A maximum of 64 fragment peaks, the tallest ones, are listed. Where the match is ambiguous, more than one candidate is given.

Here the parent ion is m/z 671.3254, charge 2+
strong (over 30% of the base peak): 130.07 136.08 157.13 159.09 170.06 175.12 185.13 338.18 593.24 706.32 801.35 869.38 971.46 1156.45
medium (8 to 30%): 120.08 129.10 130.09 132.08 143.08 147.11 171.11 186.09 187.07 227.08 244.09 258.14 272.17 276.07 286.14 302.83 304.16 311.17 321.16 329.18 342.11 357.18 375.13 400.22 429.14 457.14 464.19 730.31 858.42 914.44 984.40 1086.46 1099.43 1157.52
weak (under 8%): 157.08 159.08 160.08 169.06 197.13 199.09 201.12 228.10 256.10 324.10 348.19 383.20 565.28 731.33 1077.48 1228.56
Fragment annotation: [(338.18, "y2+"), (175.12, "y1+"), (185.13, "b2+"), (157.13, "a2+"), (801.35, "y6+"), (136.08, "imm. Y"), (971.46, "y8+"), (730.31, "y5+"), (1157.52, "y10+"), (244.09, "int ADG"), (357.18, "int ADGI"), (286.14, "int DGI"), (914.44, "y7+"), (321.16, "y2-NH3+"), (1228.56, "y11+"), (348.19, "int IAY")]
Ranking:
- LAADGIAYNDYR [0.99]
PTMs: none
Formula: C59H88N16O20
Calculated monoisotopic mass: 1340.6361 Da
Mass error: +0.1 ppm
Cleavages seen: 8 of 11
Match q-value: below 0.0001
Source protein: Chaperone SurA (surA, B4F2I0)
Protein positions: 122-133
Protein's organism: Proteus mirabilis
Observed mass: 1340.636 Da
Order not shown by the fragments: A3-D4, Y8-D10
Further peaks fit a co-eluting peptide: WGDDYIEC[Carbamidomethyl]ER, charge 2, m/z 671.77; its peaks: y2+ 304.16, y3+ 464.19, y4+ 593.24, y5+ 706.32, y6+ 869.38, y7+ 984.40, y8+ 1099.43, y9+ 1156.45

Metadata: The study's record names Candida albicans and Proteus mirabilis HI4320. Experimental condition: strain: HI4320; medium: KBM cell culture medium; treatment: none (unconditioned medium); time: 5 h. Digestion of the proteins employed trypsin. Spectra from Q Exactive HF.